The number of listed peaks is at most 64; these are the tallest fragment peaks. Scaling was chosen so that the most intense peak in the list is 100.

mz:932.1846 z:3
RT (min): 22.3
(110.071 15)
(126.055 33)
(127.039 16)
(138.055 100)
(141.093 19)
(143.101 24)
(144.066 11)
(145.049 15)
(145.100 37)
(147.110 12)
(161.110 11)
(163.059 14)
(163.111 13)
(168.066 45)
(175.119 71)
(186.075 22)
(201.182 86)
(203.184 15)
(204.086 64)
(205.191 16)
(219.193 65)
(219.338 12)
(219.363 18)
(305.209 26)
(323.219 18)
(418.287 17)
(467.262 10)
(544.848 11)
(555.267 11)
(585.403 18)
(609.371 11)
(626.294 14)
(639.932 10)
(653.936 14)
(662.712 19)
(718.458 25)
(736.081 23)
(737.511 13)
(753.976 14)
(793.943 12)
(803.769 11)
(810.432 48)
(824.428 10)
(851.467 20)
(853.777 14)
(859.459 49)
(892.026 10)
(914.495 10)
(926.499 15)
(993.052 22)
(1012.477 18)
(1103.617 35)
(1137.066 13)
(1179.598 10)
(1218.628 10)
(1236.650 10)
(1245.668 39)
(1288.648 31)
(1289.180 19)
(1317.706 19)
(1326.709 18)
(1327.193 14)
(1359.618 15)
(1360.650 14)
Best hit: [iTRAQ8plex]-K[iTRAQ8plex]K[iTRAQ8plex]HEAFESDLAAHQDR
ID confidence: almost certain
Alternative assignments: none found
Modified residues: an iTRAQ 8-plex tag on the N-terminus, an iTRAQ 8-plex tag on K1 and an iTRAQ 8-plex tag on K2 | Molecular formula: C101[13C]21H196N35[15N]3O36 | Precursor mass error: +1.1 ppm | Bonds covered: 10 of 15 | Protein: Putative alpha-actinin, sarcomeric isoform X2 (C7M84_004825, A0A423TJG5) | Species: Penaeus vannamei | Precursor neutral mass: 2793.532 Da
Fragment annotation:
110.07	imm. H
175.12	y1+
305.21	tag ion
555.27	y4+
585.40	b2++
626.29	y5+
653.94	b3++
718.46	b4++
737.51	b1+
753.98	b5++
810.43	y7+
892.03	b7++
926.50	parent-NH3+++
993.05	b9++
1012.48	y9+
1359.62	y12+

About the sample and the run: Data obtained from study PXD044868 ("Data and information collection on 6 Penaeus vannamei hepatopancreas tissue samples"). This one is from Penaeus vannamei. The sample: material: hepatopancreas; treatment: white spot syndrome virus infection; time: 12 h post infection. enzyme=trypsin. Tandem mass spectra were obtained on Q Exactive HF.